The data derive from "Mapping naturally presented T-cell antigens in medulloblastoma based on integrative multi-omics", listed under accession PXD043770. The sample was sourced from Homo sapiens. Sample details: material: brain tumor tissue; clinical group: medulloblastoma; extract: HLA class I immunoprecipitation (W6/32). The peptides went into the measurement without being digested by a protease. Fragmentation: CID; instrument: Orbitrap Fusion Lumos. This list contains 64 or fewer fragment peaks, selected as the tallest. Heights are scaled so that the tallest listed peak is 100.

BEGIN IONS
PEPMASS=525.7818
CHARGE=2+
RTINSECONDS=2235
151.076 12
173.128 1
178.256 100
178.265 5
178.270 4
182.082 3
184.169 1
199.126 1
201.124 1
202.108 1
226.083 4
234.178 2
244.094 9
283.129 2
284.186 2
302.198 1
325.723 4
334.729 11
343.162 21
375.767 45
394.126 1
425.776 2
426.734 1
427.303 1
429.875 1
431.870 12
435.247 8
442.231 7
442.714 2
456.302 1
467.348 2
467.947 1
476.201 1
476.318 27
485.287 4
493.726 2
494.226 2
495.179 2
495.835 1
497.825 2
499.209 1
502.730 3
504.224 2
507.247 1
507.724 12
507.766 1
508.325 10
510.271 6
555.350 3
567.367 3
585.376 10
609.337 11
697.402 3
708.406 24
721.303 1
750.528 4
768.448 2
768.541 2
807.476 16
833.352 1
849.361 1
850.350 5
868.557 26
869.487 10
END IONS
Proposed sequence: NEVVVRATY - firm
PTMs: none
Formula: C46H75N13O15
Theoretical neutral mass: 1049.5506 Da
Precursor error: -1.4 ppm
Share of listed intensity explained: 27%
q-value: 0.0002
Protein: Arf-GAP with Rho-GAP domain, ANK repeat and PH domain-containing protein 3 (ARAP3, Q8WWN8)
Species: Homo sapiens
Measured neutral mass: 1049.549 Da
Order taken from the database: N1-E2
Peak identities: y6 at 708.406, b3 at 343.162, y7 at 807.476, y5 at 609.337, b8 at 869.487, b2 at 244.094, b8^2+ at 435.247, b4 at 442.231, y4 at 510.271, b2-H2O at 226.083, y1 at 182.082, b6 at 697.402, y2 at 283.129, b8-NH3^2+ at 426.734